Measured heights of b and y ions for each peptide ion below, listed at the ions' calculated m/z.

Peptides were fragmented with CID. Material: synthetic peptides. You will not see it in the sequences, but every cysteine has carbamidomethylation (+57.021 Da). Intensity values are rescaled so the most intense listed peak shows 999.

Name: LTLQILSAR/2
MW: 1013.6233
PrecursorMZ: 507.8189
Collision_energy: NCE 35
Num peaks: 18
175.119 51 y1
215.139 235 b2
246.156 173 y2
328.223 31 b3
333.188 999 y3
344.211 31 y6^2+
400.753 714 y7^2+
446.272 846 y4
451.277 61 y8^2+
456.282 347 b4
559.356 703 y5
569.366 469 b5
682.450 560 b6
687.415 591 y6
769.482 102 b7
800.499 877 y7
840.519 41 b8
901.547 92 y8

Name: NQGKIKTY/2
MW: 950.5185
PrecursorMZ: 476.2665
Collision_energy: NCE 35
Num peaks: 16
182.081 217 y1
243.109 348 b2
283.129 500 y2
300.130 65 b3
335.206 43 b6^2+
355.216 65 y6^2+
385.730 543 b7^2+
411.224 391 y3
419.245 217 y7^2+
428.225 109 b4
524.308 326 y4
541.309 217 b5
652.403 152 y5
669.404 521 b6
709.424 999 y6
770.452 87 b7

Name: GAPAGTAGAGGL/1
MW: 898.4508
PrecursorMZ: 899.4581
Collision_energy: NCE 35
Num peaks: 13
297.156 57 b4
354.177 57 b5
374.203 57 y5
445.241 157 y6
455.225 57 b6
526.262 428 b7
546.288 29 y7
583.283 143 b8
603.310 71 y8
654.321 742 b9
711.342 314 b10
768.363 685 b11
771.400 999 y10

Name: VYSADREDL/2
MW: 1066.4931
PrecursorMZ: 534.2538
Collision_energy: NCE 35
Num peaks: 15
247.129 30 y2
263.139 290 b2
350.171 60 b3
376.171 10 y3
403.188 50 y7^2+
421.208 20 b4
468.707 150 b8^2+
484.720 70 y8^2+
647.299 90 y5
692.336 20 b6
718.337 120 y6
805.369 999 y7
821.379 40 b7
936.406 40 b8
968.432 50 y8

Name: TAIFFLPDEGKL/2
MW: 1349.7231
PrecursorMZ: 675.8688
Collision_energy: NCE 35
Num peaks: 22
260.197 20 y2
286.176 190 b3
317.218 50 y3
433.245 150 b4
446.261 60 y4
533.284 30 y9^2+
561.288 50 y5
580.313 360 b5
589.826 410 y10^2+
610.322 60 b11^2+
625.345 20 y11^2+
658.341 999 y6
693.397 559 b6
771.425 609 y7
790.450 20 b7
905.477 30 b8
918.493 569 y8
1034.519 90 b9
1065.562 609 y9
1091.541 50 b10
1178.646 160 y10
1219.636 30 b11

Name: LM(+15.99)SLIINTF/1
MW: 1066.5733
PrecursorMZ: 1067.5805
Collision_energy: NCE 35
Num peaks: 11
348.159 90 b3
381.177 20 y3
461.243 260 b4
494.261 80 y4
574.327 889 b5
607.345 120 y5
687.411 789 b6
720.429 110 y6
801.454 500 b7
807.461 140 y7
902.502 999 b8

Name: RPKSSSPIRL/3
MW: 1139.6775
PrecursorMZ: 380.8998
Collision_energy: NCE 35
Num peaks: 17
235.148 88 b4^2+
249.674 529 y4^2+
254.161 264 b2
278.664 59 b5^2+
288.203 59 y2
293.190 88 y5^2+
322.180 59 b6^2+
370.706 176 b7^2+
401.287 147 y3
444.269 59 y8^2+
469.288 88 b4
492.795 59 y9^2+
498.340 999 y4
556.320 29 b5
585.372 147 y5
643.352 59 b6
672.404 59 y6

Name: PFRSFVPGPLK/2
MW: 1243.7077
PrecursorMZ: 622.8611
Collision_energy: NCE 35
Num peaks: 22
260.197 10 y2
357.250 90 y3
367.703 10 b6^2+
401.230 40 b3
414.271 60 y4
416.229 20 b7^2+
444.740 60 b8^2+
488.262 10 b4
493.266 210 b9^2+
500.801 30 y9^2+
511.324 629 y5
549.808 40 b10^2+
574.335 30 y10^2+
610.392 30 y6
635.330 60 b5
734.398 999 b6
757.461 10 y7
831.451 30 b7
844.493 60 y8
888.473 220 b8
1000.594 20 y9
1098.609 170 b10

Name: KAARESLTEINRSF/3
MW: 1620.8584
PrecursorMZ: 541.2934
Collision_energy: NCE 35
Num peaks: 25
166.086 24 y1
253.118 24 y2
318.677 35 y5^2+
322.180 12 b6^2+
378.722 106 b7^2+
409.219 47 y3
429.246 165 b8^2+
433.722 71 y7^2+
490.264 12 y8^2+
493.767 212 b9^2+
523.262 458 y4
550.309 94 b10^2+
598.301 12 y10^2+
607.330 24 b11^2+
636.346 529 y5
676.352 12 y11^2+
685.381 47 b12^2+
711.870 294 y12^2+
728.897 47 b13^2+
747.389 999 y13^2+
756.436 106 b7
765.389 306 y6
857.484 24 b8
866.437 176 y7
986.527 35 b9